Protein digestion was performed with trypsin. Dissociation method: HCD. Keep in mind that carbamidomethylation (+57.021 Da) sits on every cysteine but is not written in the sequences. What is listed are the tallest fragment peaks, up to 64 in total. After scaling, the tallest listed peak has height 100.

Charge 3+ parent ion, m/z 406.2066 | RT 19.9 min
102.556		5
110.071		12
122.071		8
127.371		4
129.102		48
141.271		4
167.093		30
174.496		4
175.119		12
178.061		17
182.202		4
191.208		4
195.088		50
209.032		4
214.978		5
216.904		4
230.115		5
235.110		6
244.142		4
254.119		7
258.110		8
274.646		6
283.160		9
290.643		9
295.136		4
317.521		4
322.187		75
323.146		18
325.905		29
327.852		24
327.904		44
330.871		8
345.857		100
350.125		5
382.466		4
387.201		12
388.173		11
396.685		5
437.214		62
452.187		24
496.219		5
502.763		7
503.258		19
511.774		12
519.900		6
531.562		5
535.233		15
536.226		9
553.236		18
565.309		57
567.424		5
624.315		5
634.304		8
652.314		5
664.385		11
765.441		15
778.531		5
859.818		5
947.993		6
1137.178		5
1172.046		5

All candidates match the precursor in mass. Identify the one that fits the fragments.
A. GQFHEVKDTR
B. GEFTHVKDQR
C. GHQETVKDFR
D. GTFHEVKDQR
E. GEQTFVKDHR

Final answer: C, GHQETVKDFR.

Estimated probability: 99%
Annotated peaks: [(322.187, "y2"), (437.214, "y3"), (565.309, "y4"), (195.088, "b2"), (167.093, "a2"), (452.187, "b4"), (503.258, "y8-NH3++"), (323.146, "b3"), (553.236, "b5"), (175.119, "y1"), (387.201, "y9+++"), (110.071, "immonium H"), (283.160, "y4++"), (258.110, "internal QE"), (502.763, "y8-H2O++"), (274.646, "y4-NH3++"), (230.115, "internal QE-CO")]